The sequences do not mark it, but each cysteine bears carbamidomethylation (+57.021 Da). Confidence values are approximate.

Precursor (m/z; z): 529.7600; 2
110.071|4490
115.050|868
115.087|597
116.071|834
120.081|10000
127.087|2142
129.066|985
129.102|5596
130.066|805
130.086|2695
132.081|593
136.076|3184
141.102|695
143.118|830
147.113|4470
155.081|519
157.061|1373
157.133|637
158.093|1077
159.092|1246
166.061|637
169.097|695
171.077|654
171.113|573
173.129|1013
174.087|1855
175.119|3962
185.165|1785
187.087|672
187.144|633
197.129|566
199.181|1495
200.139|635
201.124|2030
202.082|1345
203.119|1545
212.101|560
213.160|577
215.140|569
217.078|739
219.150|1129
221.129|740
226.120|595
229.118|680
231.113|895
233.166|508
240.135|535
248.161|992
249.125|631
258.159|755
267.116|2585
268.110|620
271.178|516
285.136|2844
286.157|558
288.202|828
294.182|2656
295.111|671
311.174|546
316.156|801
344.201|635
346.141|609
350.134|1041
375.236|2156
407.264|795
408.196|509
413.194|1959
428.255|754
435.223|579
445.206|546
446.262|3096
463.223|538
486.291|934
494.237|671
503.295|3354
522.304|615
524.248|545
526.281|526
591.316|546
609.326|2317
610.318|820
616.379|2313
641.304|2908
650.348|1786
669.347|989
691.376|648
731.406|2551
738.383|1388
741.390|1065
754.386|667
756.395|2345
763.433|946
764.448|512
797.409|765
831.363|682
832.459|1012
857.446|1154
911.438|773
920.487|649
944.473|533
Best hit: NSTFSDLFK (99%)
Molecular formula: C48H71N11O16
Theoretical neutral mass: 1057.5080 Da
Error: -2.4 ppm
Intensity explained: 29%
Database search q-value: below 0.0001
Residues whose order the peaks leave open: S5-D6
Marked peaks: 120.081 imm. F, 129.102 y1-H2O, 130.086 y1-NH3, 147.113 y1, 174.087 a2, 202.082 b2, 294.182 y2, 350.134 int FSD, 407.264 y3, 463.223 int FSDL, 591.316 y5-H2O, 609.326 y5, 738.383 y6-H2O, 756.395 y6, 857.446 y7, 944.473 y8
Further peaks fit a co-eluting peptide: FHQLDITDLQSIR [z=3] - 175.119 y1, 285.136 b2, 288.202 y2, 375.236 y3, 413.194 b3, 503.295 y4, 526.281 b4, 616.379 y5, 641.304 b5, 731.406 y6, 754.386 b6, 832.459 y7

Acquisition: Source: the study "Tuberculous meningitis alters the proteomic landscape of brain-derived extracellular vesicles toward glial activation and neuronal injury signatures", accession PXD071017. The sample material stems from Oryctolagus cuniculus. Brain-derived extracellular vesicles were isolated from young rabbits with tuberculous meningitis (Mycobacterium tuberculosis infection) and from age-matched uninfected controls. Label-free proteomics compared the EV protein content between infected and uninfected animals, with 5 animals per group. Sample conditions: material: brain-derived extracellular vesicles. Enzyme: trypsin. The data come from Orbitrap Exploris 240.